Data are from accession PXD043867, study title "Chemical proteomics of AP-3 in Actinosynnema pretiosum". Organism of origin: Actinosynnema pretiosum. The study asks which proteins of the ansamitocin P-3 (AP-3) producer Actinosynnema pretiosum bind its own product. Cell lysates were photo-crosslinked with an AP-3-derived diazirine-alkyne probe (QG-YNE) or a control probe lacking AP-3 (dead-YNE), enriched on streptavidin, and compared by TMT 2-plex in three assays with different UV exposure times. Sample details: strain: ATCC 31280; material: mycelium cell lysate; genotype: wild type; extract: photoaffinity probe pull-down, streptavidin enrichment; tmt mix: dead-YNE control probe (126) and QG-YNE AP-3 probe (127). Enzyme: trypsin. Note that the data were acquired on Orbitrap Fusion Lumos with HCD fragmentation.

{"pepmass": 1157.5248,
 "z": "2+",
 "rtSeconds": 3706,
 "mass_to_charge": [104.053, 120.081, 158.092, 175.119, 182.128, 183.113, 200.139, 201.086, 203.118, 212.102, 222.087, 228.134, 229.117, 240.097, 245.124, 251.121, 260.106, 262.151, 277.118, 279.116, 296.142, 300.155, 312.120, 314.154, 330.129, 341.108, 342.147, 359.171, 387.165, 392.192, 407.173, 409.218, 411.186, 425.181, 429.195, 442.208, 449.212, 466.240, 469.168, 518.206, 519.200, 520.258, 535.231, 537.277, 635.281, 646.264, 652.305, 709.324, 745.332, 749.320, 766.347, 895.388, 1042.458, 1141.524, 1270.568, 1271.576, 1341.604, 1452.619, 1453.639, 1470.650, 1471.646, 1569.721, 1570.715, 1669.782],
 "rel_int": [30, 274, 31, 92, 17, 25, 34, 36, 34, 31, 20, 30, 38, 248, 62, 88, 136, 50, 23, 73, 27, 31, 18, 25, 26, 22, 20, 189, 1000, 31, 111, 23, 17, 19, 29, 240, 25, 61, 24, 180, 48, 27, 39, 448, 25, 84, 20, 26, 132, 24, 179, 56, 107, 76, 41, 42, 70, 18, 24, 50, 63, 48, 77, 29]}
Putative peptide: [Gln->pyro-Glu]-QQFMQVVEAEVFEGGDAGFSR
ID confidence: very strong, 99%
Could also be: none
Modified residues: cyclisation to pyroglutamate on the N-terminus
Molecular formula: C102H148N26O34S
Precursor mass error: -0.9 ppm
Bond coverage: 19 of 20
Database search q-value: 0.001
Fragment assignments: 175.119: y1; 262.151: y2; 409.218: y3; 466.240: y4; 537.277: y5; 652.305: y6; 709.324: y7; 766.347: y8; 895.388: y9; 1042.458: y10; 1141.524: y11; 1270.568: y12; 1341.604: y13; 1470.650: y14; 1569.721: y15; 240.097: b2; 387.165: b3; 518.206: b4; 646.264: b5; 745.332: b6; 158.092: y1-NH3; 245.124: y2-NH3; 392.192: y3-NH3; 449.212: y4-NH3; 635.281: y6-NH3; 749.320: y8-NH3; 222.087: b2-H2O; 212.102: a2; 359.171: a3; 200.139: int(QV-CO); 201.086: int(EA); 228.134: int(QV); 229.117: int(VE); 251.121: int(FM-CO); 260.106: int(MQ); 277.118: int(FE); 279.116: int(FM); 300.155: int(VEA); 312.120: int(EAE-H2O); 330.129: int(EAE); 407.173: int(QFM); 429.195: int(VEAE); 535.231: int(QFMQ); 104.053: immonium M; 120.081: immonium F; 1271.576: y12 13C; 1471.646: y14 13C; 1570.715: y15 13C